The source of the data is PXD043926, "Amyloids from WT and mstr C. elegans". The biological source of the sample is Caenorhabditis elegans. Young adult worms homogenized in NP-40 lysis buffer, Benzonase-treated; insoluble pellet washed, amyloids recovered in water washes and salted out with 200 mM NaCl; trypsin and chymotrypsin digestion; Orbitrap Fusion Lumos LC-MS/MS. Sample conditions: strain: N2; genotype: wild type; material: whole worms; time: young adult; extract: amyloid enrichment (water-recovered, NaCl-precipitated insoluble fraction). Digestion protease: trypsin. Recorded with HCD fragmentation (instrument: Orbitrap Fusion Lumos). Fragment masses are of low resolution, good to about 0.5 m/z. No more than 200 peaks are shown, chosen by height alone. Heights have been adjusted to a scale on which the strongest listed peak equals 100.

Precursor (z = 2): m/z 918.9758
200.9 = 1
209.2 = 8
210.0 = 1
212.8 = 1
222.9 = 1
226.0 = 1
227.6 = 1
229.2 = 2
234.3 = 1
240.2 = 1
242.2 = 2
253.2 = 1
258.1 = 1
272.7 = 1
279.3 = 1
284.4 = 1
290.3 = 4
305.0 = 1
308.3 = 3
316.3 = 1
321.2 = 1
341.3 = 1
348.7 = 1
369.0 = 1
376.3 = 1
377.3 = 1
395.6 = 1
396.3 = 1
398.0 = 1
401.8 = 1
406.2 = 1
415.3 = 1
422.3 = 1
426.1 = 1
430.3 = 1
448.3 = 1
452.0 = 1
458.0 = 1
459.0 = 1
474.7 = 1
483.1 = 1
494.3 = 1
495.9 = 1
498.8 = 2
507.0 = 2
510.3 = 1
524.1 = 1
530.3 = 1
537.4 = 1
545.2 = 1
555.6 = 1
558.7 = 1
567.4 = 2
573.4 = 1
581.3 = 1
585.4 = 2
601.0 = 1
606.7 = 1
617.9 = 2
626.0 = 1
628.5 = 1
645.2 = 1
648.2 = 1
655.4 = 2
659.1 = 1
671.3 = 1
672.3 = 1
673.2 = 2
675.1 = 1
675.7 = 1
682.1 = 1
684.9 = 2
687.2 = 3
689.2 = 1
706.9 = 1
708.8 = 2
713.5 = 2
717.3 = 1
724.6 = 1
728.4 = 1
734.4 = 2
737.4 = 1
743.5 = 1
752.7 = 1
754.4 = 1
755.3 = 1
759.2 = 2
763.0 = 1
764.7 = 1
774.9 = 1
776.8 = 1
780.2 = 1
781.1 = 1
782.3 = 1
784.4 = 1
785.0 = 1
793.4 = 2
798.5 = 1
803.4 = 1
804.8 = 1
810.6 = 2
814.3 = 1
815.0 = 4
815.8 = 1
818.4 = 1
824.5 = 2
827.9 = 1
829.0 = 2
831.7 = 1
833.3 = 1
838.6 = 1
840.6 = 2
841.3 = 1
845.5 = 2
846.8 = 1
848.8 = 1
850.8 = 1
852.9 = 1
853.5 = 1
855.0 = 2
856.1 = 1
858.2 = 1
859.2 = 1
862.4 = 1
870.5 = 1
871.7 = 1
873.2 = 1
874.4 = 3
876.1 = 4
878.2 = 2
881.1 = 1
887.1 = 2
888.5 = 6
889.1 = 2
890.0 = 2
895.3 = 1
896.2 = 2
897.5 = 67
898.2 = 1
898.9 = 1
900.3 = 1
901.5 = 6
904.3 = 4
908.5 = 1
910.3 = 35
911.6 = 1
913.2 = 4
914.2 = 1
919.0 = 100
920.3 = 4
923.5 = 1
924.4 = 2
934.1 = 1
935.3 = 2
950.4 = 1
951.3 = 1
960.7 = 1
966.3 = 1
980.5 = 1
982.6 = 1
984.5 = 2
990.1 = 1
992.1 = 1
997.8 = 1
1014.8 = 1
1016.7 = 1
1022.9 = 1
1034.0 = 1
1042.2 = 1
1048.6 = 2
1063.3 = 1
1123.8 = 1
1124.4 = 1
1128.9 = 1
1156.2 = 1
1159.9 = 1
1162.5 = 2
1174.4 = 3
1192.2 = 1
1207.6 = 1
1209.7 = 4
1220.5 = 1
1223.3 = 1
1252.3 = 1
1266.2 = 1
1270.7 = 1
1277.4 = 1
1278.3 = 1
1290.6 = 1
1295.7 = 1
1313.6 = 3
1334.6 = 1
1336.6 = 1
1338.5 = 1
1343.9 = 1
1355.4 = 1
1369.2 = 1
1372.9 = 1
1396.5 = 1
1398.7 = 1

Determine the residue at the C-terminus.
Lysine, i.e. K.

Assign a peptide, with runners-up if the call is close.
HAVSEGTK(carb)AVTKYTSSK (highly likely)

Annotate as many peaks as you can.
b(2) = 209.2; b(3)-H2O = 290.3; b(3) = 308.3; y(5)-H2O = 567.4; y(5) = 585.4; y(6) = 713.5; y(15)++ = 815.0; prec-H2O++ = 910.3; b(9) = 924.4; y(9) = 984.5